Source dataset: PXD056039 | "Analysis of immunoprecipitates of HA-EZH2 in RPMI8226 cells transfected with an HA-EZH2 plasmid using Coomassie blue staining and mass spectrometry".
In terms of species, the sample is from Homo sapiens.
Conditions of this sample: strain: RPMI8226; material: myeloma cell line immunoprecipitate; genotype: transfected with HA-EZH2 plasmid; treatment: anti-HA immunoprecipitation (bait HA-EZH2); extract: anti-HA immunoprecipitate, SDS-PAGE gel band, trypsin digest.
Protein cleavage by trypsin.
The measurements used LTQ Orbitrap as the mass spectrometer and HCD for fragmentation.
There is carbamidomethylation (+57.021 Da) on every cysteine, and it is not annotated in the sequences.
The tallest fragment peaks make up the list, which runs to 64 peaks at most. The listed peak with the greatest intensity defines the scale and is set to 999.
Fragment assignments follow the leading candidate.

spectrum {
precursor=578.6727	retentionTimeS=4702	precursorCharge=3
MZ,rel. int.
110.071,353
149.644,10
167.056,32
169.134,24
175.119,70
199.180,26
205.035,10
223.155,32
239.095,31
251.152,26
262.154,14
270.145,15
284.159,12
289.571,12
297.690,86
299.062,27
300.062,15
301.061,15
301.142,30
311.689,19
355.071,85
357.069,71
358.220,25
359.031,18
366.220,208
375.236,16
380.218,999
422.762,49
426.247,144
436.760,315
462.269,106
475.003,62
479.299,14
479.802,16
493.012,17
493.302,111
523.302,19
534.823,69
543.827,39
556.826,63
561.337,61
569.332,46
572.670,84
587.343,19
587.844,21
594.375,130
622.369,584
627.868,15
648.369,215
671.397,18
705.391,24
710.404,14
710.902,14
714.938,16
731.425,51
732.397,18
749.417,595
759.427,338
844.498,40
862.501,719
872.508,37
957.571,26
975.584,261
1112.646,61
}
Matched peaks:
- y1 +R, 175.12
- y3 +SL, 375.24
- y4 +S, 462.27
- y5 +V, 561.34
- y6 +S, 648.37
- y7 +T, 749.42
- y8 +L, 862.50
- y9 +I, 975.58
- y10 +H, 1112.65
- y10(2+), 556.83
- b3 +(+27.99)-RIQ, 426.25
- b4 +P, 523.30
- b4(2+), 262.15
- b5 +V, 622.37
- b5(2+), 311.69
- b6 +H, 759.43
- b6(2+), 380.22
- b7 +I, 872.51
- b7(2+), 436.76
- b8(2+) +L, 493.30
- b9(2+) +T, 543.83
- b10(2+) +S, 587.34
- y7-NH3, 732.40
- y8-H2O, 844.50
- y9-H2O, 957.57
- y13-NH3(2+), 710.40
- b9-H2O(2+), 534.82
- b11-H2O(2+), 627.87
- a5, 594.38
- prec-H2O(3+), 572.67
- HI-CO internal, 223.16
- HI internal, 251.15
- imm. H, 110.07
- b10(2+)+i, 587.84
- y13-NH3(2+)+i, 710.90
Putative peptide: (+27.99)-RIQPVHILTSVSSLR, 70%
Measured neutral mass: 1732.996 Da